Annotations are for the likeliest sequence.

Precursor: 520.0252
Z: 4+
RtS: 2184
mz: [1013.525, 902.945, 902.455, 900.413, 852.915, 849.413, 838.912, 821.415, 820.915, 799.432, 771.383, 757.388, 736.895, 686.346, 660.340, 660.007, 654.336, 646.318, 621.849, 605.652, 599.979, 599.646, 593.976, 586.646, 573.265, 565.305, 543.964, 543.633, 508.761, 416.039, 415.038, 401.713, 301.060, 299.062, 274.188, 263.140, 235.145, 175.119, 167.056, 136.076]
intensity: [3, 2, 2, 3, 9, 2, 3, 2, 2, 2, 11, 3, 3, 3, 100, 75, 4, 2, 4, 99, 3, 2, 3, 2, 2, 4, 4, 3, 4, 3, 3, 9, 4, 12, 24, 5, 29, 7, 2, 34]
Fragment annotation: y1 = 175.119, y2 = 274.188, y5 = 646.318, y6(2+) = 401.713, y8(2+) = 508.761, y9(2+) = 565.305, y10(2+) = 621.849, y12(2+) = 736.895, y13(3+) = 543.633, y14(3+) = 586.646, y15(3+) = 605.652, y16(3+) = 660.007, b2 = 263.140, b15(2+) = 902.455, y7-NH3 = 900.413, a2 = 235.145, imm Y = 136.076, y13(3+) isotope = 543.964, y16(3+) isotope = 660.340
Call: VYGERTELLVDRENEVR, firm
Molecular formula: C88H145N27O31; Calculated mass: 2076.0600 Da; Error: +5.6 ppm; Share of listed intensity explained: 84%; Cleavages seen: 12 of 16; Source protein: Ethanolamine kinase 2 (ETNK2, Q9NVF9); Species: Homo sapiens; Order not shown by the fragments: T6-E7, V10-D11, E13-E15

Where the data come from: Derived from Homo sapiens. Proteolysis was carried out with trypsin. These are HCD spectra.